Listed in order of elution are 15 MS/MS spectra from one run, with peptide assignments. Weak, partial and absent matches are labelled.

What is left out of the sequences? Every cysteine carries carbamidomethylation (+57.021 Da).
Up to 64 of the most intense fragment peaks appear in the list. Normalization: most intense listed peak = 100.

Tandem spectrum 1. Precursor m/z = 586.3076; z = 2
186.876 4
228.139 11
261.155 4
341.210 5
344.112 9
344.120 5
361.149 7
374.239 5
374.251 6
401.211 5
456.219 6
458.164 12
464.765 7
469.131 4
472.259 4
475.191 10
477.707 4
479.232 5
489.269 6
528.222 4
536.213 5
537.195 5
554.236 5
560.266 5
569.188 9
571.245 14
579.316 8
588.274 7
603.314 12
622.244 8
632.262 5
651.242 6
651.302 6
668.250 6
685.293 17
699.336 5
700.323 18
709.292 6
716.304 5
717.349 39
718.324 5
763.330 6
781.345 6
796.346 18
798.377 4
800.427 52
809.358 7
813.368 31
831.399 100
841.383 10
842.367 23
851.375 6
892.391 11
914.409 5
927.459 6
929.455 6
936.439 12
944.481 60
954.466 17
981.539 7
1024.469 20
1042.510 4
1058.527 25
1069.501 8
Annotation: 374.239 -> y3, 489.269 -> y4, 603.314 -> y5, 717.349 -> y6, 831.399 -> y7, 944.481 -> y8, 1058.527 -> y9, 798.377 -> b7, 700.323 -> y6-NH3, 927.459 -> y8-NH3, 781.345 -> b7-NH3, 344.120 -> int. NND, 456.219 -> int. NINN, 458.164 -> int. NNND
Top candidate: ININNNDQVK
Estimated probability: 99%
Monoisotopic mass: 1170.5993 Da | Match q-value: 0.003 | Residues the ladder does not order: Q8-K10

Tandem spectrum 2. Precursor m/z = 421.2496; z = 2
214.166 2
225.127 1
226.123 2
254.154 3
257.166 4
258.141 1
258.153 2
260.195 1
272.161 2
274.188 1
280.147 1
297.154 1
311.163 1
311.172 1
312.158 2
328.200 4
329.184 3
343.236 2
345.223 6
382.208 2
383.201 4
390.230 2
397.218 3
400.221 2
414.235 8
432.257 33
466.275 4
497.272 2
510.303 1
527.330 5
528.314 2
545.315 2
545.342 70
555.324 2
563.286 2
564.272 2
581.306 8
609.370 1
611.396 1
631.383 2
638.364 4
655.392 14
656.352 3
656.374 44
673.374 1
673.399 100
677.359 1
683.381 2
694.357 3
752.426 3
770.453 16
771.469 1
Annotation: -
Top candidate: no peptide assigned

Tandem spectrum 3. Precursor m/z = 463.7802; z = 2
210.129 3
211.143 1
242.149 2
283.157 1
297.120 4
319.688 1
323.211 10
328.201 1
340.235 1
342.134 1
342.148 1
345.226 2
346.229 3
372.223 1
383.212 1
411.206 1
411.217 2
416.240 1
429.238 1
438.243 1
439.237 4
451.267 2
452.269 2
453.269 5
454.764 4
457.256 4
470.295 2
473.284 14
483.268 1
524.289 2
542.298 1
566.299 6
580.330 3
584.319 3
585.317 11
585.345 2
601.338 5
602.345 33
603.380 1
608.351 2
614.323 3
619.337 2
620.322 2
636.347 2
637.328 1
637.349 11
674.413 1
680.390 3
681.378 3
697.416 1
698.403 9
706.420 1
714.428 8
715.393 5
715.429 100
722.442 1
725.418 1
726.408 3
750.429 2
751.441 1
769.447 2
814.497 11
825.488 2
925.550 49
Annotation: -
Top candidate: none found

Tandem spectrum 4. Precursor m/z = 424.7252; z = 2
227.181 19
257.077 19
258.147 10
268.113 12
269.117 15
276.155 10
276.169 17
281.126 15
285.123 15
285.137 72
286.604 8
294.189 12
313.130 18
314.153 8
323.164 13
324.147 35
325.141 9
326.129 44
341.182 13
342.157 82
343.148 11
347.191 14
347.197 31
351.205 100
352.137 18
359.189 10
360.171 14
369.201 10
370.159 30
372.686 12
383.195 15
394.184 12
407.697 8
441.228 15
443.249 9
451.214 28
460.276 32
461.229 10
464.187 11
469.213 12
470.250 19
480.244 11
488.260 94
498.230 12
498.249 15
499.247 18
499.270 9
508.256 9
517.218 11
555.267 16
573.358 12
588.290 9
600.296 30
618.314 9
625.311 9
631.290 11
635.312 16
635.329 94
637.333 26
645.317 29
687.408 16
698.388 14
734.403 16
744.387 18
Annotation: 351.205 -> y3, 488.260 -> y4, 635.329 -> y5, 734.403 -> y6, 498.249 -> b4, 555.267 -> b5, 276.169 -> y2-H2O, 470.250 -> y4-H2O, 618.314 -> y5-NH3, 359.189 -> y6-NH3^2, 480.244 -> b4-H2O, 342.157 -> int. FHG, 441.228 -> int. VFHG
Top candidate: NVFHGFK
Estimated probability: 85%
Monoisotopic mass: 847.4341 Da | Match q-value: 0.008 | Residues the ladder does not order: F6-K7

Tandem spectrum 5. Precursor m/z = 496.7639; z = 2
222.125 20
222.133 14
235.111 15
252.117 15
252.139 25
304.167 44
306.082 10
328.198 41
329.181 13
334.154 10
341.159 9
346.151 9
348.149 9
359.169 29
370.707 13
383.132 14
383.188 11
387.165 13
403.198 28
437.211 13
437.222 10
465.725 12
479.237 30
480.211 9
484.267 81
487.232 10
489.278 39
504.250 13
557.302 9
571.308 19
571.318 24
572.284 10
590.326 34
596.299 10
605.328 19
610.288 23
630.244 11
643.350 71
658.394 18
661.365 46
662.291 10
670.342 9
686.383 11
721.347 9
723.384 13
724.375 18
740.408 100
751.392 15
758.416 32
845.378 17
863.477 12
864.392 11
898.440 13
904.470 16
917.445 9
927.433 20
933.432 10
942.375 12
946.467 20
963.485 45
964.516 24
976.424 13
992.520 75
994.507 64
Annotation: -
Top candidate: not identified

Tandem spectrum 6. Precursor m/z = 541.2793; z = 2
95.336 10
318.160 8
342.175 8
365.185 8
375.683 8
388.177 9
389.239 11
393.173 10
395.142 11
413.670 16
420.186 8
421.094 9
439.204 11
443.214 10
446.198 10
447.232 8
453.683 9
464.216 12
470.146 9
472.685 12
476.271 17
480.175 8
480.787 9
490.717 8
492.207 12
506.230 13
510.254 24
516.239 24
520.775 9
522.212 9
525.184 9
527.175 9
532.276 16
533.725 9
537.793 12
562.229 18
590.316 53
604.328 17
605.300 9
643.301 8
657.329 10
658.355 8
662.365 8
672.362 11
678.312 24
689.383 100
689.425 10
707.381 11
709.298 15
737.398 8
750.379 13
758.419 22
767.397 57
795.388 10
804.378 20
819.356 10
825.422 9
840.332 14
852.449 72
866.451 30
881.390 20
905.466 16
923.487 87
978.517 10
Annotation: 389.239 -> y3, 476.271 -> y4, 590.316 -> y5, 689.383 -> y6, 852.449 -> y7, 923.487 -> y8, 393.173 -> b4, 672.362 -> y6-NH3, 905.466 -> y8-H2O, 365.185 -> a4, 532.276 -> p-H2O^2, 464.216 -> int. YVNS
Top candidate: SAAYVNSIEK
Estimated probability: 80%

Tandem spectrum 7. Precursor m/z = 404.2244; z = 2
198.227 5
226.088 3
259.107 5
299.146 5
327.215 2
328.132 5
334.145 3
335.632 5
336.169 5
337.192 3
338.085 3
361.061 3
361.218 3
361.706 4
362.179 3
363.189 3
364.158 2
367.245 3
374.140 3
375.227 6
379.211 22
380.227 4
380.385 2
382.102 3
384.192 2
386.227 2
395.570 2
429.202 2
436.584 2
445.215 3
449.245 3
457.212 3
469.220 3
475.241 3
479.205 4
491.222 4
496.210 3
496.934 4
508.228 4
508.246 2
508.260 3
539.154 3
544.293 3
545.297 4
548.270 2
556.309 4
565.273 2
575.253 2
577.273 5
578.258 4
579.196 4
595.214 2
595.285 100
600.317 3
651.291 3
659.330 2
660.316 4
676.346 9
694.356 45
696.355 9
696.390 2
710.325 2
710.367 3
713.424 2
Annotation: -
Top candidate: unknown

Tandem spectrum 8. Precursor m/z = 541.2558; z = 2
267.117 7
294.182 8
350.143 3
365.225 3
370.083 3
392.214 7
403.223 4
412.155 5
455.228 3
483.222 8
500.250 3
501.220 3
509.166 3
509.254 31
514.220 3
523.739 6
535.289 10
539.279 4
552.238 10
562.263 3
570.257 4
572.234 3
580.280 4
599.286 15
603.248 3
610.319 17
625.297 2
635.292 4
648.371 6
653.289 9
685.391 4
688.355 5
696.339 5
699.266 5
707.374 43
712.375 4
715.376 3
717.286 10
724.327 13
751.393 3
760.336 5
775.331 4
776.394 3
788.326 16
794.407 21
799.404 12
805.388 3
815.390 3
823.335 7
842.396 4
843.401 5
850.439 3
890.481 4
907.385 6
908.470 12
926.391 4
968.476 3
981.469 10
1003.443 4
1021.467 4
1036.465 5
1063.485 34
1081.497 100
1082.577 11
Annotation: -
Top candidate: unassigned

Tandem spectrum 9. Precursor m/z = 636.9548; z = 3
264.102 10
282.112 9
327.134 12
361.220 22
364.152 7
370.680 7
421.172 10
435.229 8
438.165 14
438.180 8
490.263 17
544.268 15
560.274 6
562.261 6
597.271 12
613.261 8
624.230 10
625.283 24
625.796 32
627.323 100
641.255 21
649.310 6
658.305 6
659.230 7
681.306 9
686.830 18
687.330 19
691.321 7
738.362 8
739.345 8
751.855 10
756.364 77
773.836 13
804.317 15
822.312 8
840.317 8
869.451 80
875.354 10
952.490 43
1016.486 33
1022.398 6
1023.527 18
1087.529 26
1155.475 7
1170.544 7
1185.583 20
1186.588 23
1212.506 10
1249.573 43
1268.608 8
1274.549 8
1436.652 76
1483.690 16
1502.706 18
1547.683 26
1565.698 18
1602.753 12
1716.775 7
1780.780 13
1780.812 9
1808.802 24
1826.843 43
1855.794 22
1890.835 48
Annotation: 361.220 -> y3, 490.263 -> y4, 627.323 -> y5, 756.364 -> y6, 869.451 -> y7, 435.229 -> y7^2, 1016.486 -> y8, 1087.529 -> y9, 544.268 -> y9^2, 625.796 -> y10^2, 1436.652 -> y12, 1565.698 -> y13, 1780.780 -> y15, 738.362 -> y6-H2O, 739.345 -> y6-NH3, 952.490 -> y8-CH4SO, 1023.527 -> y9-CH4SO, 1186.588 -> y10-CH4SO, 681.306 -> y11-H2O^2, 1547.683 -> y13-H2O, 1602.753 -> y14-CH4SO, 327.134 -> b3-NH3, 641.255 -> b6-H2O, 804.317 -> b7-H2O, 875.354 -> b8-H2O, 1022.398 -> b9-H2O, 364.152 -> int. EYA, 421.172 -> int. GEYA
Top candidate: QNTEGEYAM[Oxidation]LEHESVR
Estimated probability: 99%
Monoisotopic mass: 1907.8320 Da | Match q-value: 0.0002 | Residues the ladder does not order: N2-T3, G5-E6, S14-R16

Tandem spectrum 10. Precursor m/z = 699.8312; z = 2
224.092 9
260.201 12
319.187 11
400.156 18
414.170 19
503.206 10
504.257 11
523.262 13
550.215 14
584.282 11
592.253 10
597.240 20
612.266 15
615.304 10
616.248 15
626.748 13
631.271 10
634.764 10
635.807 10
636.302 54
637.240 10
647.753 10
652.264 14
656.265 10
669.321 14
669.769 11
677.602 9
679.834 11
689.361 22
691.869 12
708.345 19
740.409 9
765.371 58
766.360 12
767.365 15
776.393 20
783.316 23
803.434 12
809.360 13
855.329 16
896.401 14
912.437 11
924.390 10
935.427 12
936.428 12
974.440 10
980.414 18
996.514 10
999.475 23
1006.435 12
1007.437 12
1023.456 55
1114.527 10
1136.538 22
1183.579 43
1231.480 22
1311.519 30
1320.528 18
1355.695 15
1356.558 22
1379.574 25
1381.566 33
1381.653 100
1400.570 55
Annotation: -
Top candidate: unassigned

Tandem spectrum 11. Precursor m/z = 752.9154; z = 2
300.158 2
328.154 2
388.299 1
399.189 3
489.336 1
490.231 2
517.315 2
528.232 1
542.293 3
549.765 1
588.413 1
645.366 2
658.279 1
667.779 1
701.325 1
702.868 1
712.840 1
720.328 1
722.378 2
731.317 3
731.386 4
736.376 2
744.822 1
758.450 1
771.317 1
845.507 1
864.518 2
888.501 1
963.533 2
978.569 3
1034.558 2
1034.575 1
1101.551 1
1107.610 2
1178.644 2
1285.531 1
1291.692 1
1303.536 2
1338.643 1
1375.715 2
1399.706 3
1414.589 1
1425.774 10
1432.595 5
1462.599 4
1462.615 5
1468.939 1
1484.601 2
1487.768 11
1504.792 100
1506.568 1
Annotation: 722.378 -> y6, 963.533 -> y8, 1034.558 -> y9, 542.293 -> b5
Top candidate: KENVALQLEAAYR
Estimated probability: 90%
Monoisotopic mass: 1503.8045 Da | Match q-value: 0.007 | Residues the ladder does not order: K1-V4, L6-Q7, L8-R13

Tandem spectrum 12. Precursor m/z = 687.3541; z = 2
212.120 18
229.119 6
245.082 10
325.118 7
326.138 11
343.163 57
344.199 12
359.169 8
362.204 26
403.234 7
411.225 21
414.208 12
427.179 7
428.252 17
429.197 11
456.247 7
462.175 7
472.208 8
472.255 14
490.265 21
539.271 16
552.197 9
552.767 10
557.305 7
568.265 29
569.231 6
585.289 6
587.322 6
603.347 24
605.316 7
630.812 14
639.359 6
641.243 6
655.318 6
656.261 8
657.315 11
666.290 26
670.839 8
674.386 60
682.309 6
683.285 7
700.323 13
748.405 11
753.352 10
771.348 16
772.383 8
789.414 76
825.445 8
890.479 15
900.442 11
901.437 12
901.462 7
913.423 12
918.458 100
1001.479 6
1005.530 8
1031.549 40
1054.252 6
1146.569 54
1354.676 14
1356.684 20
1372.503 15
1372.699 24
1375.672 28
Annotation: -
Top candidate: unknown

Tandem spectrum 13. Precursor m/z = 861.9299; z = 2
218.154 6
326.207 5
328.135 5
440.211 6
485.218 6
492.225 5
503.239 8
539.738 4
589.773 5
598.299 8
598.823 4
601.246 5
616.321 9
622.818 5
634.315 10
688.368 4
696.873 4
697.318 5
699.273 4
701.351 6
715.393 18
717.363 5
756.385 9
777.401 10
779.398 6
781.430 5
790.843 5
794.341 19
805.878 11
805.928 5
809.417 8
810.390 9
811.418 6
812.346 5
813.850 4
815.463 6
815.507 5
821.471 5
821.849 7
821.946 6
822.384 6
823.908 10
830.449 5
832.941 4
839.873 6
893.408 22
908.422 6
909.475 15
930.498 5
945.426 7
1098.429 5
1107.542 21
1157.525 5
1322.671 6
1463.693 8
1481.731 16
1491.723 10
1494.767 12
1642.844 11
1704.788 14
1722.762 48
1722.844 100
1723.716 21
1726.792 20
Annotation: 634.315 -> y5, 794.341 -> y6, 893.408 -> y7, 1107.542 -> y9, 616.321 -> b5, 717.363 -> b6, 830.449 -> b7, 1463.693 -> y12-H2O, 485.218 -> b4-H2O, 1722.844 -> p
Top candidate: LQCTLTLVCEQTEK
Estimated probability: 90%
Monoisotopic mass: 1721.8328 Da | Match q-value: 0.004 | Residues the ladder does not order: L1-L5, E10-K14

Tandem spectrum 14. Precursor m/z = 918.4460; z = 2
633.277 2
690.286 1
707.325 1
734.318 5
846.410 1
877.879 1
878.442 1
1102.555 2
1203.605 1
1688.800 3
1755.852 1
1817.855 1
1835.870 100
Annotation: 1102.555 -> y11, 1203.605 -> y12, 1688.800 -> y16, 633.277 -> b5, 734.318 -> b6, 1835.870 -> p
Top candidate: FPCEVTPTEGGIMVGNK
Estimated probability: 60%

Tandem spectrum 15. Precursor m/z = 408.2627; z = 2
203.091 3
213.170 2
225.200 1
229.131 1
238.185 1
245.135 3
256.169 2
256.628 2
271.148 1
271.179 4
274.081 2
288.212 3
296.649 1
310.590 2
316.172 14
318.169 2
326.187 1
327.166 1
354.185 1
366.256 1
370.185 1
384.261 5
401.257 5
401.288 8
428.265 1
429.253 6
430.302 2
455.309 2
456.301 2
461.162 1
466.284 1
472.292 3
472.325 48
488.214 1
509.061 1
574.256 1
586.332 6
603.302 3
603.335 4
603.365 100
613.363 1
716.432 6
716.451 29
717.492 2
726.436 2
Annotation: 401.288 -> y3, 472.325 -> y4, 603.365 -> y5, 716.451 -> y6, 271.179 -> y2-NH3, 384.261 -> y3-NH3, 586.332 -> y5-NH3, 326.187 -> b3-H2O, 429.253 -> int. LMAL
Top candidate: VLMALLR
Estimated probability: 85%
Monoisotopic mass: 814.5099 Da | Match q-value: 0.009 | Residues the ladder does not order: L5-R7

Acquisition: Cleavage enzyme: trypsin. MS instrument: timsTOF Pro.